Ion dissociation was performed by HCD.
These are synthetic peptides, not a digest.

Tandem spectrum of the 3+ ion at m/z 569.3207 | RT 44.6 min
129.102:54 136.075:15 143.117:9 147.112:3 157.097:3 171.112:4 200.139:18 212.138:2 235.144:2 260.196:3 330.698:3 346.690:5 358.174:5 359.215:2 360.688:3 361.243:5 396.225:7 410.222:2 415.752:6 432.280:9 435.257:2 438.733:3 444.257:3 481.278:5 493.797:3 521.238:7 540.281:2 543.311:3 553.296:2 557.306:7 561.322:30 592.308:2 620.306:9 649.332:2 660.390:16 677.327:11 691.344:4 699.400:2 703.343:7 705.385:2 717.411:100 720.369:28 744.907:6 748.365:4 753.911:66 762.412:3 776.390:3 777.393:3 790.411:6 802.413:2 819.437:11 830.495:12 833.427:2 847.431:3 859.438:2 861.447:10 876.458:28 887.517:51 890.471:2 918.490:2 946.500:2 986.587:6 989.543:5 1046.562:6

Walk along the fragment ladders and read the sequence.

The neutral mass is 1704.940 Da for the 3+ precursor at m/z 569.3207.

y series, C-terminal end first, starting from the mass of water plus a proton (19.018):
y1 147.112: +128.094 = K
y2 260.196: +113.084 = L/I
y3 361.243: +101.047 = T
y4 432.280: +71.037 = A
y5 561.322: +129.042 = E
y6 660.390: +99.068 = V
y7 717.411: +57.021 = G
y8 830.495: +113.084 = L/I
y9 887.517: +57.022 = G
y10 986.587: +99.070 = V
The last y ion falls 719.36 short of MH+, which corresponds to an unresolved gap

b-ion ladder, read starting at the N-terminus, from a single proton (1.007):
b2 200.139: +199.132 = possibly A + K (order not shown)
b? 557.306: +357.167 = an unresolved gap
b? 720.369: +163.063 = Y
b? 819.437: +99.068 = V
b? 876.458: +57.021 = G
b? 989.543: +113.085 = L/I
b? 1046.562: +57.019 = G

These singly charged ions give only part of the sequence: [199.132][357.167]YVGLGVEATLK. Any L could be I.

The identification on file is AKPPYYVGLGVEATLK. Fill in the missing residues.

199.132 Da is AK, whose residues add up to 199.132.
357.167 Da is PPY, whose residues add up to 357.169.
Total: 1704.945 Da calculated, 1704.940 Da from the precursor.

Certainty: firm, 99%
Ion assignments: y1+ at 147.11, y2+ at 260.20, y3+ at 361.24, y4+ at 432.28, y5+ at 561.32, y6+ at 660.39, y6++ at 330.70, y7+ at 717.41, y8+ at 830.50, y8++ at 415.75, y9+ at 887.52, y10+ at 986.59, y10++ at 493.80, y13++ at 705.39, y14++ at 753.91, b2+ at 200.14, b5+ at 557.31, b6+ at 720.37, b6++ at 360.69, b7+ at 819.44, b7++ at 410.22, b8+ at 876.46, b8++ at 438.73, b9+ at 989.54, b10+ at 1046.56, y1-H2O+ at 129.10, y5-H2O+ at 543.31, y7-H2O+ at 699.40, y9-H2O++ at 435.26, y14-H2O++ at 744.91, b5-NH3+ at 540.28, b6-NH3+ at 703.34, b7-NH3+ at 802.41, b8-NH3+ at 859.44, internal GL-CO at 143.12, internal VG at 157.10, internal GL at 171.11, internal PPY at 358.17, internal PPYY at 521.24, internal PPYYV at 620.31, internal PPYYVG at 677.33, imm. Y at 136.08